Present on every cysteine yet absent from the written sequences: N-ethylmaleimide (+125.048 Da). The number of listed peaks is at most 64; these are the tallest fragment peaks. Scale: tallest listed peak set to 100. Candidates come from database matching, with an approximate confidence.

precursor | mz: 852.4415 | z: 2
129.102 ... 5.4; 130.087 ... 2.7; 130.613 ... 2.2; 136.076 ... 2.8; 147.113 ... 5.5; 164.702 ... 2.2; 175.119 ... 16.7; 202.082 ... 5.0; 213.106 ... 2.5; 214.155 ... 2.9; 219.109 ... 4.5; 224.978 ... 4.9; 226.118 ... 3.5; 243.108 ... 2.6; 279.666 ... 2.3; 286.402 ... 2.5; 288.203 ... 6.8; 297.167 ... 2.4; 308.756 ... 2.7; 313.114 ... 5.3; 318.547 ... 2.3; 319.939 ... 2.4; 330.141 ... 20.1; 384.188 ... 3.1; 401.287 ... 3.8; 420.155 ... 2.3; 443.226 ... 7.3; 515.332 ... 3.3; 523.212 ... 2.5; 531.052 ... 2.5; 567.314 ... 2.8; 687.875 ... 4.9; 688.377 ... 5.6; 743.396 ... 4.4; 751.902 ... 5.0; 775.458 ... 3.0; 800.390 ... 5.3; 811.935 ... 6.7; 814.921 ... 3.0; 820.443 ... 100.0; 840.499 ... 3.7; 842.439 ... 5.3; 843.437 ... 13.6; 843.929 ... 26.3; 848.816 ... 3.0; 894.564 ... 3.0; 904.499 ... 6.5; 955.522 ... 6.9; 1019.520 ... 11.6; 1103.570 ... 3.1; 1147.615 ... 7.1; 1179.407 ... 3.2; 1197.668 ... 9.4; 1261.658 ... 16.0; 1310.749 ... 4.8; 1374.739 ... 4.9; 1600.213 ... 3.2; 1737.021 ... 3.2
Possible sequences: {"SNQLNKDEM(+15.99)LNIIR": 0.99}
Modified residues: oxidation on M9; Formula: C70H122N22O25S; Theoretical neutral mass: 1702.8672 Da; Precursor error: +0.7 ppm; Bond coverage: 11 of 13; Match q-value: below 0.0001; Taxon: Drosophila melanogaster
Peak labels: y1 = 175.119, y2 = 288.203, y3 = 401.287, y4 = 515.332, y6 = 775.458, y7 = 904.499, y8 = 1019.520, y9 = 1147.615, y10 = 1261.658, y11 = 1374.739, y11^2+ = 687.875, y12^2+ = 751.902, b2 = 202.082, b3 = 330.141, b4 = 443.226, b7 = 800.390, y7-CH4SO = 840.499, y8-CH4SO = 955.522, y10-CH4SO = 1197.668, y11-CH4SO = 1310.749, y12-NH3^2+ = 743.396, b3-NH3 = 313.114, parent-CH4SO^2+ = 820.443, parent-H2O^2+ = 843.437, parent-NH3^2+ = 843.929, internal-NQ = 243.108, y11^2+ iso1 = 688.377

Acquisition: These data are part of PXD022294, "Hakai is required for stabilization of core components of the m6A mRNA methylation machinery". Sample source (organism): Drosophila melanogaster. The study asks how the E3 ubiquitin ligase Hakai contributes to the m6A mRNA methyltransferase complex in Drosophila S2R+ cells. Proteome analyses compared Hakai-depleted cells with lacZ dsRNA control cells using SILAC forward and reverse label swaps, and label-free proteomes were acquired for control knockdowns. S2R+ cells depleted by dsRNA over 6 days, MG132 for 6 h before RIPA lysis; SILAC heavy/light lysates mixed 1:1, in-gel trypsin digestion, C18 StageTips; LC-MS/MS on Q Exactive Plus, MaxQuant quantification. The digest was prepared with trypsin. Fragmentation was carried out by HCD, with Q Exactive Plus as the instrument.